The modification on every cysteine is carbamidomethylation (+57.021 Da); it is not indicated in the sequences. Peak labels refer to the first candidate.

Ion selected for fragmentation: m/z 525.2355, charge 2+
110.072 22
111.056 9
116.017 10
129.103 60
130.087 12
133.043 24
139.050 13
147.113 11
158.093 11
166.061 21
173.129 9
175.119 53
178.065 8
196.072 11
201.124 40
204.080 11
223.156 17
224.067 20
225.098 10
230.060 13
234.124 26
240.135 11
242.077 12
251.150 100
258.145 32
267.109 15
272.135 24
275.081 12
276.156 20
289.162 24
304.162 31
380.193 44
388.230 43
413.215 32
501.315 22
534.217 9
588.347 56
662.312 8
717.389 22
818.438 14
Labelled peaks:
* 175.119 = y1 +R
* 304.162 = y2 +E
* 534.217 = y4 +DD
* 662.312 = y5 +K
* 275.081 = b2 +CN
* 158.093 = y1-17
* 133.043 = a1
Best hit: CNLKDDER, probability 90%
Modifications: only the fixed ones; Molecular formula: C40H68N14O17S; Calculated mass: 1048.4608 Da; Precursor error: -4.1 ppm; Cleavages seen: 5 of 7; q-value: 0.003; Protein: Thioredoxin reductase 1, cytoplasmic (Txnrd1, Q9JMH6); Location: 541-548

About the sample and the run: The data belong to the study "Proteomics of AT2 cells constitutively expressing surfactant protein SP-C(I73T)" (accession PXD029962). Origin (species): Mus musculus. Conditions of this sample: strain: C57BL/6J; material: isolated lung alveolar type 2 cells; genotype: Sftpc I73T knock-in with Emc3 deletion in AT2 cells (I73T/CreERT;Emc3 flox/flox). The protein sample was treated with trypsin for digestion. The fragmentation method was HCD, and the measurements were made on Q Exactive HF.